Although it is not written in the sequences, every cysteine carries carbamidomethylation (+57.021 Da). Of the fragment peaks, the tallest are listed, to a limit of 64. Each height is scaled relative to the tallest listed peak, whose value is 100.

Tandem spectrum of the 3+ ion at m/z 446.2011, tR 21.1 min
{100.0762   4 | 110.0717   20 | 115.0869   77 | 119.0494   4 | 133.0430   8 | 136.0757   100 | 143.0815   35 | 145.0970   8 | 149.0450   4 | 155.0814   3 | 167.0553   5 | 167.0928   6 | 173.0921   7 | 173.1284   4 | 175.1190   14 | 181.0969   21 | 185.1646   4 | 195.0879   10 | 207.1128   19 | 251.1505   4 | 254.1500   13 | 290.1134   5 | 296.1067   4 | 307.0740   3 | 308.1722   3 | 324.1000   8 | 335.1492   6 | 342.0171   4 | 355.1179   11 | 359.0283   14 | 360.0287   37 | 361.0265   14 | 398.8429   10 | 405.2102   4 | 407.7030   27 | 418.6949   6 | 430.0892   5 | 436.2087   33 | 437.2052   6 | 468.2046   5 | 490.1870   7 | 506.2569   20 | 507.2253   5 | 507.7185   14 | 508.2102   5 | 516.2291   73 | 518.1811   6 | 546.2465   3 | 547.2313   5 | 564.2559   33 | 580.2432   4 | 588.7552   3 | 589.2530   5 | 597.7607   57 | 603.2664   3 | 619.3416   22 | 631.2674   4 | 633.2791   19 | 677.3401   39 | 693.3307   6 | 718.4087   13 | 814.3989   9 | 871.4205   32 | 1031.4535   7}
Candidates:
  AAYCGHLQTCR (prob. 0.99)
PTMs: only the fixed ones
Mass error: +0.2 ppm
Cleavages seen: 9 of 10
Observed mass: 1335.581 Da
Fragment annotation:
mz,ion
110.0717,immonium H
115.0869,a2
133.0430,immonium C(cam)
136.0757,immonium Y
143.0815,b2
167.0928,internal GH-CO
175.1190,y1
195.0879,internal GH
251.1505,internal HL
296.1067,internal YC-CO
308.1722,internal GHL
324.1000,internal YC
335.1492,y2
355.1179,internal CGH
398.8429,y9 3+
407.7030,y6 2+
468.2046,internal CGHL
507.2253,y8-H2O 2+
507.7185,y8-NH3 2+
516.2291,y8 2+
518.1811,internal YCGH
546.2465,y4-H2O
547.2313,y4-NH3
564.2559,y4
588.7552,y9-H2O 2+
589.2530,y9-NH3 2+
597.7607,y9 2+
633.2791,y10 2+
677.3401,y5
814.3989,y6
871.4205,y7
1031.4535,y8

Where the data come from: Sampled organism(s): Homo sapiens. Sample details: strain: HEK293T; medium: DMEM with 10% fetal calf serum and 2 mM glutamine; method: Q Exactive, HCD, label-free. Enzymatic digestion was performed using trypsin. Precursor fragmentation: HCD.